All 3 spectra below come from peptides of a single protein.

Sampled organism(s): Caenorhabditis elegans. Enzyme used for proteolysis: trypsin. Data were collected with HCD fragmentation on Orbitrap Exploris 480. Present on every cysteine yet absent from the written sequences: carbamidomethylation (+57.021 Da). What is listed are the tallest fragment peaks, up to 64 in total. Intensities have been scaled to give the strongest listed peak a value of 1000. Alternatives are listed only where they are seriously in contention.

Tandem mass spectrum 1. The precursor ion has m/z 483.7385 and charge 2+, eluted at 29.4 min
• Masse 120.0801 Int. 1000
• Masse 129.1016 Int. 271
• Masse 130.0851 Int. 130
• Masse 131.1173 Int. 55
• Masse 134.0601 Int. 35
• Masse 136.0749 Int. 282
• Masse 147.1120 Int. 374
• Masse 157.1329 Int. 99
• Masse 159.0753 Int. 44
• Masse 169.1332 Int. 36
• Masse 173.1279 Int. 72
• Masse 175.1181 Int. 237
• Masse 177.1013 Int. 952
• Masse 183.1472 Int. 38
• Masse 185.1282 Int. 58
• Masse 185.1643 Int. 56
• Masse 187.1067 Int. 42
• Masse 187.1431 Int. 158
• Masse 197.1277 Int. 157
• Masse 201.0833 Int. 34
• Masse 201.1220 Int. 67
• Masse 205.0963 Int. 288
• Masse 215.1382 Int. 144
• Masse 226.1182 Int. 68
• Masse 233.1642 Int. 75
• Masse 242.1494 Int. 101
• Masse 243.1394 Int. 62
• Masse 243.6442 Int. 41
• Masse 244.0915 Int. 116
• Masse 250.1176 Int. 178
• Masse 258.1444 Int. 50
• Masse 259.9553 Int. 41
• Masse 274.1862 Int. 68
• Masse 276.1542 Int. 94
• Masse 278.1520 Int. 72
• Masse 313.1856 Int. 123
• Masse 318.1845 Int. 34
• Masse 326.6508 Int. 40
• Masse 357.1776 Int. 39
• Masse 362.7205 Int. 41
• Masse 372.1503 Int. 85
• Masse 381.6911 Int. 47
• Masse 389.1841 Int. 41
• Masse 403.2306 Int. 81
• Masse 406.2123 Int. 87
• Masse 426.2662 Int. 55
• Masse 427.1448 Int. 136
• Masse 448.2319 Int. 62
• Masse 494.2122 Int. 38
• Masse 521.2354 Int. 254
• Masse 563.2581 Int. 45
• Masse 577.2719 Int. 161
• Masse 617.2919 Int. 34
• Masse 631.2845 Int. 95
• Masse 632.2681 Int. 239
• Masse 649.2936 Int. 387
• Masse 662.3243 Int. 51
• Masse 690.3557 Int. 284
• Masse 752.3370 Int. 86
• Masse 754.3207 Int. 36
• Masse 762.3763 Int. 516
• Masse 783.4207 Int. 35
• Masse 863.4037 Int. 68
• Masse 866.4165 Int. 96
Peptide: GFLQDQMK (confidence 0.99)
Identified fragments: 147.1120: y1; 278.1520: y2; 406.2123: y3; 521.2354: y4; 649.2936: y5; 762.3763: y6; 381.6911: y6^2+; 205.0963: b2; 129.1016: y1-H2O; 130.0851: y1-NH3; 389.1841: y3-NH3; 631.2845: y5-H2O; 632.2681: y5-NH3; 177.1013: a2; 242.1494: int LQ; 244.0915: int QD; 357.1776: int LQD; 372.1503: int QDQ; 120.0801: imm F

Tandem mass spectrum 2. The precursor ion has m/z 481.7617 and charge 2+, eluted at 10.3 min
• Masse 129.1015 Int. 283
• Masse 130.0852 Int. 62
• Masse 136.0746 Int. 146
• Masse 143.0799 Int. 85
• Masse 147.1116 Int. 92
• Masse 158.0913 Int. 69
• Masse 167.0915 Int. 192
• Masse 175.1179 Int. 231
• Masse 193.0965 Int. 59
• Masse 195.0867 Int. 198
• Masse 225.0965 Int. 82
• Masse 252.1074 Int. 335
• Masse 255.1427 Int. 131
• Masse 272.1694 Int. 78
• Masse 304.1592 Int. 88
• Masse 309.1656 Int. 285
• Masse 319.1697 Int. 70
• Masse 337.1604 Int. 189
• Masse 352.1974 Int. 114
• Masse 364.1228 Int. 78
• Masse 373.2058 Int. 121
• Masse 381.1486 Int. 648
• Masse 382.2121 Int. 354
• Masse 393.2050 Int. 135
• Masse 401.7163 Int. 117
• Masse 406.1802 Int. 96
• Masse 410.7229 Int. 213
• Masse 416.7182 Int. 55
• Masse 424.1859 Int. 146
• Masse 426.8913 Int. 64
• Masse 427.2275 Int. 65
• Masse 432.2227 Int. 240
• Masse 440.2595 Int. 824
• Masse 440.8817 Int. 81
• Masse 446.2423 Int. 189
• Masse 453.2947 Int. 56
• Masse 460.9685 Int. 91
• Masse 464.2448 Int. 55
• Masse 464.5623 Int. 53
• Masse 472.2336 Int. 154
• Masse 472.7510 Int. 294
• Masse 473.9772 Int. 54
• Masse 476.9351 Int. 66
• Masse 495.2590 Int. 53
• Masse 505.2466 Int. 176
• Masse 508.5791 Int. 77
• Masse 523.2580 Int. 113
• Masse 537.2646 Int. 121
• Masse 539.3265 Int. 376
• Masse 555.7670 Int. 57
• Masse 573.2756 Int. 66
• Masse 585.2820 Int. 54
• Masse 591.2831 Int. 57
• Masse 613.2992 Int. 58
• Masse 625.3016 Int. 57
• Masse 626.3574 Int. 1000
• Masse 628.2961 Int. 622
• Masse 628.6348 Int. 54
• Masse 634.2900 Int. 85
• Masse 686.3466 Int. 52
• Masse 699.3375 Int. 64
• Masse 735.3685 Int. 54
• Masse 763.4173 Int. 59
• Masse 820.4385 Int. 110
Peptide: AAGHSVPAPR (confidence 0.99)
Identified fragments: 175.1179: y1; 272.1694: y2; 440.2595: y4; 539.3265: y5; 626.3574: y6; 763.4173: y7; 382.2121: y7^2+; 820.4385: y8; 410.7229: y8^2+; 446.2423: y9^2+; 143.0799: b2; 337.1604: b4; 523.2580: b6; 158.0913: y1-NH3; 255.1427: y2-NH3; 373.2058: y7-H2O^2+; 401.7163: y8-H2O^2+; 406.1802: b5-H2O; 505.2466: b6-H2O; 309.1656: a4; 472.7510: parent-H2O^2+; 167.0915: int GH-CO; 195.0867: int GH; 225.0965: int HS

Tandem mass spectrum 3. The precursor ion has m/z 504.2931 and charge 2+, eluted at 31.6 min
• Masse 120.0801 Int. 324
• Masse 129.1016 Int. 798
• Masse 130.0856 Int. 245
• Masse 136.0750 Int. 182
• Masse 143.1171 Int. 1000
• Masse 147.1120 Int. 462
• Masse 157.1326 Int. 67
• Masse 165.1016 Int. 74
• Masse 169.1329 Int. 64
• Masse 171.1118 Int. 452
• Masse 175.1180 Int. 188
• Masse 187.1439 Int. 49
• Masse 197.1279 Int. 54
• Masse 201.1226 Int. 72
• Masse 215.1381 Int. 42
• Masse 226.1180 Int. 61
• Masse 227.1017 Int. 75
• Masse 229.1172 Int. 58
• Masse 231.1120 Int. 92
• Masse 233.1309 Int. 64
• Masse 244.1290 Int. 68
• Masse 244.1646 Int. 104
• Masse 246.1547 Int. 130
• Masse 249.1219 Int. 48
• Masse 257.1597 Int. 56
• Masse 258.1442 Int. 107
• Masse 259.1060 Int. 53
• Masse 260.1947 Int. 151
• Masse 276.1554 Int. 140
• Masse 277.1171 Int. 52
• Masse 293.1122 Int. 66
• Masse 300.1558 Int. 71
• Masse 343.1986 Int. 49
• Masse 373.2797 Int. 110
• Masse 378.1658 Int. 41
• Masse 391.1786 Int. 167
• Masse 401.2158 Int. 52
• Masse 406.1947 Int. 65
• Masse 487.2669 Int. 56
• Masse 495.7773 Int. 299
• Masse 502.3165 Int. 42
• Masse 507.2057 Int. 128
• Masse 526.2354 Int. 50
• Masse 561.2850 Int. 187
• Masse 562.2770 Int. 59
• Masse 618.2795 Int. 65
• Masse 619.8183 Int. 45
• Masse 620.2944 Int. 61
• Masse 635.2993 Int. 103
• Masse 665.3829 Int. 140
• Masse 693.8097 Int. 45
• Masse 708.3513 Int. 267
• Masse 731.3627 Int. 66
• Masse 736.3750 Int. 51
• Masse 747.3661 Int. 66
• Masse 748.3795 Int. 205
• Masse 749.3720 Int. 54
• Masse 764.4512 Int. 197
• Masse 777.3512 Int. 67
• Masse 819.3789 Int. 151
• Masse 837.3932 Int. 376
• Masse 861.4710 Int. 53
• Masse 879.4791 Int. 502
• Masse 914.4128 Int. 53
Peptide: KDVYELLK (confidence 0.99)
Identified fragments: 147.1120: y1; 260.1947: y2; 373.2797: y3; 502.3165: y4; 665.3829: y5; 764.4512: y6; 879.4791: y7; 244.1290: b2; 343.1986: b3; 635.2993: b5; 748.3795: b6; 861.4710: b7; 129.1016: y1-H2O; 130.0856: y1-NH3; 226.1180: b2-H2O; 227.1017: b2-NH3; 618.2795: b5-NH3; 731.3627: b6-NH3; 495.7773: parent-NH3^2+; 378.1658: int DVY; 406.1947: int YEL; 507.2057: int DVYE; 136.0750: imm Y

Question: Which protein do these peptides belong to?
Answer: Eukaryotic translation initiation factor 5B (iffb-1, G5EGT7).

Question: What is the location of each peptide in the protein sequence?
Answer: AAGHSVPAPR (300-309), GFLQDQMK (540-547), KDVYELLK (623-630).

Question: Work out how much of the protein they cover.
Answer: covered=26; length=1074 residues; coverage=2%